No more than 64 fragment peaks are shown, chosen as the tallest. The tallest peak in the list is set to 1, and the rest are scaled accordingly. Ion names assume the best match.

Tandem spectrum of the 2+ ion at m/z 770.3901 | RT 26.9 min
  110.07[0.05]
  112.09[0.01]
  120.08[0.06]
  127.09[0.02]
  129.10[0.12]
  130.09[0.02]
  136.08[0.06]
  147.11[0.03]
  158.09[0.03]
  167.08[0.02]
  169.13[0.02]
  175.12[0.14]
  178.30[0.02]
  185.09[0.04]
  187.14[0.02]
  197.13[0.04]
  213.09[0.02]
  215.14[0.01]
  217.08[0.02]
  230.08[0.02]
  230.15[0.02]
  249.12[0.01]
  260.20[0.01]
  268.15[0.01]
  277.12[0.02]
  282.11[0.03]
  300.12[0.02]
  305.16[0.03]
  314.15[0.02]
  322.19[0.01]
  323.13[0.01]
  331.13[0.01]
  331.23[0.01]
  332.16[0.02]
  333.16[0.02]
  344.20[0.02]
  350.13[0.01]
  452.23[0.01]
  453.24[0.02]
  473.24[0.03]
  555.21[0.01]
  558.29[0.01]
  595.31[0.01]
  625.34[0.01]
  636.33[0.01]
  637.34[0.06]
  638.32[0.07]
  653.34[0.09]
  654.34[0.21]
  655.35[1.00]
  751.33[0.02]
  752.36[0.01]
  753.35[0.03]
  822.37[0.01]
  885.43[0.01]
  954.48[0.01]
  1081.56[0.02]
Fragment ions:
147.11 y1 +K
260.20 y2 +I
331.23 y3 +A
885.43 y7
1081.56 y9 +PV
230.08 b3 +GGD
331.13 b4 +T
655.35 b7 +KPV
129.10 y1-H2O
130.09 y1-NH3
638.32 b7-NH3
169.13 internal-PV-CO
197.13 internal-PV
217.08 internal-DT
230.15 internal-TK
249.12 internal-FE-CO
277.12 internal-FE
344.20 internal-PVF
350.13 internal-YDA
473.24 internal-PVFE
555.21 internal-FEYD
751.33 internal-PVFEYD
120.08 F immonium
136.08 Y immonium
Rank 1: GGDTKPVFEYDAIK
Confidence: 99%
Molecular formula: C70H106N16O23 | Theoretical neutral mass: 1538.7617 Da | Explained intensity: 61% | Protein match: formyltetrahydrofolate dehydrogenase (O3P69_018098, A0AAW0THQ8) | Species: Scylla paramamosain | Order not shown by the fragments: G1-D3, P6-V7, F8-D11

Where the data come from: Taxonomy: Scylla paramamosain. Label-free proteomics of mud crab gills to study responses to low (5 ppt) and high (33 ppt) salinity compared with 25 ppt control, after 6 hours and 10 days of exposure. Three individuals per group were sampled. Digested with trypsin. The fragmentation method was HCD, and the measurements were made on Orbitrap Fusion Lumos.